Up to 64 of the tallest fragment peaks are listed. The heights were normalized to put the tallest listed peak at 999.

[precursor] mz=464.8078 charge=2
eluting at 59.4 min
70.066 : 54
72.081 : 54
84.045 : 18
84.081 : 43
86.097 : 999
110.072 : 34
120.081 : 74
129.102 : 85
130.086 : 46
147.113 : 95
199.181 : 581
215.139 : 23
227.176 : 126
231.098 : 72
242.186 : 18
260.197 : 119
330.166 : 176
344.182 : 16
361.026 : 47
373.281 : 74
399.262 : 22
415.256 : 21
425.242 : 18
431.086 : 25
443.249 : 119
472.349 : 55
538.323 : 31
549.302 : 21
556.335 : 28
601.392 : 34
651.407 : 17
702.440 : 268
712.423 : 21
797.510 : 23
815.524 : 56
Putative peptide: LLTEVILK
Estimated confidence: very high
Modifications: none
Chemical formula: C44H81N9O12
Theoretical neutral mass: 927.6005 Da
Explained intensity: 91%
Cleavages seen: 7 of 7
Neutral mass: 927.601 Da
Residues whose order the peaks leave open: none
Fragment ions:
70.066 : 54 = unassigned
72.081 : 54 = imm. V
84.045 : 18 = imm. E-H2O
84.081 : 43 = imm. K-NH3
86.097 : 999 = imm. L/I
110.072 : 34 = unassigned
120.081 : 74 = unassigned
129.102 : 85 = y1-H2O
130.086 : 46 = y1-NH3
147.113 : 95 = y1
199.181 : 581 = a2
215.139 : 23 = int. LT
227.176 : 126 = b2
231.098 : 72 = int. TE
242.186 : 18 = y2-H2O
260.197 : 119 = y2
330.166 : 176 = int. TEV
344.182 : 16 = int. LTE
361.026 : 47 = unassigned
373.281 : 74 = y3
399.262 : 22 = y7-H2O^2
415.256 : 21 = unassigned
425.242 : 18 = unassigned
431.086 : 25 = unassigned
443.249 : 119 = int. LTEV
472.349 : 55 = y4
538.323 : 31 = b5-H2O
549.302 : 21 = unassigned
556.335 : 28 = b5
601.392 : 34 = y5
651.407 : 17 = b6-H2O
702.440 : 268 = y6
712.423 : 21 = unassigned
797.510 : 23 = y7-H2O
815.524 : 56 = y7

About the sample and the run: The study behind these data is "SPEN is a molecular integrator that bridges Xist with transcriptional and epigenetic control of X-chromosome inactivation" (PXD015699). Source organism: Mus musculus. Experimental condition: material: nuclear extract; extract: GFP-trap immunoprecipitate. Cleaved with trypsin. Recorded with HCD fragmentation (instrument: Q Exactive HF-X).